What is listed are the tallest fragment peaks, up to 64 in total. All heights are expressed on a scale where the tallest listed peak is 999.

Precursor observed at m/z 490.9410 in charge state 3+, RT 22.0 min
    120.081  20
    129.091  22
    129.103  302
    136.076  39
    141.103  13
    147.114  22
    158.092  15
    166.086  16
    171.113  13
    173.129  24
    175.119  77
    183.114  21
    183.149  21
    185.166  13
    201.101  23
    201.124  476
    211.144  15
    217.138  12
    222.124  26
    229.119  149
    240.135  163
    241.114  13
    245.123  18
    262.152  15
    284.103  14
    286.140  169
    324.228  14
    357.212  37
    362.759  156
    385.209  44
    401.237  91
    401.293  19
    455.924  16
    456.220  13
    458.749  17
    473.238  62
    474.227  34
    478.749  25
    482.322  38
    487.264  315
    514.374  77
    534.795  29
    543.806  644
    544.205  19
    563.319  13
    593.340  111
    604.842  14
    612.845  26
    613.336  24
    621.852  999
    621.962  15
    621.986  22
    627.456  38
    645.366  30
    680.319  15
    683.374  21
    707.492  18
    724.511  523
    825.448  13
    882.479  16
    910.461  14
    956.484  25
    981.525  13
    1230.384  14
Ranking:
  DLGVLGDRGQVVSR - 0.99
Mods: none; Theoretical neutral mass: 1469.7950 Da; Intensity explained: 63%; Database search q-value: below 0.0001; Measured neutral mass: 1469.801 Da; Residues whose order the peaks leave open: D1-L2, G9-V12
Fragment assignments: 175.119 y1, 262.152 y2, 645.366 y6, 401.237 y7++, 458.749 y8++, 487.264 y9++, 543.806 y10++, 593.340 y11++, 621.852 y12++, 229.119 b2, 286.140 b3, 385.209 b4, 158.092 y1-NH3, 245.123 y2-NH3, 956.484 y9-NH3, 478.749 y9-NH3++, 534.795 y10-H2O++, 612.845 y12-H2O++, 613.336 y12-NH3++, 201.124 a2, 357.212 a4, 171.113 int LG

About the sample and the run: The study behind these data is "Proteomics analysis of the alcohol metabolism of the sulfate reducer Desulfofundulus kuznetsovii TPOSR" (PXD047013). The sample under study is from Desulfofundulus sp. TPOSR. Conditions of this sample: strain: TPOSR (DSM 110707); genome: GCF_011393055.1; material: cells; treatment: lactate (20 mM) as electron donor; time: mid-exponential phase. Enzyme: trypsin. Precursors were fragmented using HCD; instrument: Orbitrap Exploris 480.